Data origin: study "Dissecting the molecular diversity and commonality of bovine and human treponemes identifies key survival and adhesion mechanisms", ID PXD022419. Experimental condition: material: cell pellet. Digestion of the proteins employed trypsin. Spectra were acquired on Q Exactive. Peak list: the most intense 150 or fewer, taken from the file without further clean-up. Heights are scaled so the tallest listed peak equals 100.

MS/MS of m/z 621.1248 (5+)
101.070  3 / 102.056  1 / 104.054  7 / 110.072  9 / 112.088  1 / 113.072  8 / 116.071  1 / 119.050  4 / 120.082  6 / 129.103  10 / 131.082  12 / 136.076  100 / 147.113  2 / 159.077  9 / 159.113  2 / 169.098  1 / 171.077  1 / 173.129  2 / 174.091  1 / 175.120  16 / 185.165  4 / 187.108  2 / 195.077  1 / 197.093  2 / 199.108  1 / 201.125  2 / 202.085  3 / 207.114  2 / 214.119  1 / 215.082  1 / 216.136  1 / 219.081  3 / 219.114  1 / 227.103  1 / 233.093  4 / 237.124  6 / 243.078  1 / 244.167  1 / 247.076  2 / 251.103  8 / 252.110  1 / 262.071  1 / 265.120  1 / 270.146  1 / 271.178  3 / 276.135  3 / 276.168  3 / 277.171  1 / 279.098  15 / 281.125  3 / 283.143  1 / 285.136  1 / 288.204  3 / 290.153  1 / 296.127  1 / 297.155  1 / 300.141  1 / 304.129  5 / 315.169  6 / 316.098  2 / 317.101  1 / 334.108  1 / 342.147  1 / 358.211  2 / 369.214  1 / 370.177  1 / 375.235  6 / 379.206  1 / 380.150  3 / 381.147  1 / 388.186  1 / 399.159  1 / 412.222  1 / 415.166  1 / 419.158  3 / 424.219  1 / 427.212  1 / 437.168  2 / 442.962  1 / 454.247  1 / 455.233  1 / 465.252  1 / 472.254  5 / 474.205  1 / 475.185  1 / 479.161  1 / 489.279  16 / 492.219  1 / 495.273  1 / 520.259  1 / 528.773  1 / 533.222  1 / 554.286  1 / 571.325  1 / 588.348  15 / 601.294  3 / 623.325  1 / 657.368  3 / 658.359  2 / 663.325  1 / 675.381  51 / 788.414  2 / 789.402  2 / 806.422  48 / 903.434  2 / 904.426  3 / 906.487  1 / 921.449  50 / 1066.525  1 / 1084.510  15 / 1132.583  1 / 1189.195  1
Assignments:
  147.113 y1 +K
  244.167 y2 +P
  358.211 y3 +N
  495.273 y4 +H
  623.325 y5 +Q
  906.487 y8 +PSV
  1132.583 y10 +PE
  129.103 y1-H2O
  554.286 b5-NH3
  185.165 a2
  101.070 Q immonium
  102.056 E immonium
  110.072 H immonium
  120.082 F immonium
Best hit: LVQETGVSQIHFAALC[Carbamidomethyl]SKPEPSVQHNPK
Confidence: 0.60
Probable second peptide in the scan: GTYDMSVNSLR (2+, m/z 621.80): b2 159.077, y1 175.120, y2 288.204, y3 375.235, b4 437.168, y4 489.279, y5 588.348, y6 675.381, y7 806.422, y8 921.449, y9 1084.510